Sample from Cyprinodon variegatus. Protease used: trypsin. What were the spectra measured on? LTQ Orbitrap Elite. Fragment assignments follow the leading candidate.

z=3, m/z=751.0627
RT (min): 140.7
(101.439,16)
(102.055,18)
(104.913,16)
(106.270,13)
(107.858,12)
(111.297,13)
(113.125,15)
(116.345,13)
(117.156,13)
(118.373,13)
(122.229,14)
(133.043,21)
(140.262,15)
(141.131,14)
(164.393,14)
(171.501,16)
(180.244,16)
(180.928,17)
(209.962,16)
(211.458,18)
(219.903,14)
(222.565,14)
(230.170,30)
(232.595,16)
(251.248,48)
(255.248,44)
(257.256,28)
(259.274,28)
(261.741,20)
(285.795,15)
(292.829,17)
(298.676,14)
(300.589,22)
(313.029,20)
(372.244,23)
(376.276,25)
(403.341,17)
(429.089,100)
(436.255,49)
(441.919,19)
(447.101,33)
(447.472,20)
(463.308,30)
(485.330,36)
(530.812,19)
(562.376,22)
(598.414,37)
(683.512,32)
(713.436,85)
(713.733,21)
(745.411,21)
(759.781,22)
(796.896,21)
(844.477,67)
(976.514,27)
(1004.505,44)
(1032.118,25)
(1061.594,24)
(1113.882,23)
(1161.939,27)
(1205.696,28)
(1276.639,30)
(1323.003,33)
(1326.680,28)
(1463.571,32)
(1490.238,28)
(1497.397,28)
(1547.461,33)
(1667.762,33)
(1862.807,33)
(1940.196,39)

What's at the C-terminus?
That is lysine (K).

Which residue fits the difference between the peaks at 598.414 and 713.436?
Subtraction gives 115.022, which matches the residue mass of aspartate (D) (115.027).

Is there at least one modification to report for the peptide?
Yes, it bears a TMT 6/10/11-plex tag on the N-terminus, carbamidomethylation on C7 and a TMT 6/10/11-plex tag on K16.

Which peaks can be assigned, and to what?
376.276 y1 +K[+229.1629] | 463.308 y2 +S | 562.376 y3 +V | 1061.594 y7 | 372.244 b2 +[+229.1629]-AA | 485.330 b3 +L | 598.414 b4 +L | 713.436 b5 +D | 844.477 b6 +M | 1004.505 b7 +C[+57.0215] | 976.514 a7 | 102.055 Imm-E | 133.043 Imm-C(cam) | 230.170 tag ion

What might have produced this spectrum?
[+229.1629]-AALLDMC[+57.0215]EGQEELVSK[+229.1629]
Probability: 99%

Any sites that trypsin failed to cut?
No, none.

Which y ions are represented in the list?
y1, y2, y3 and y7.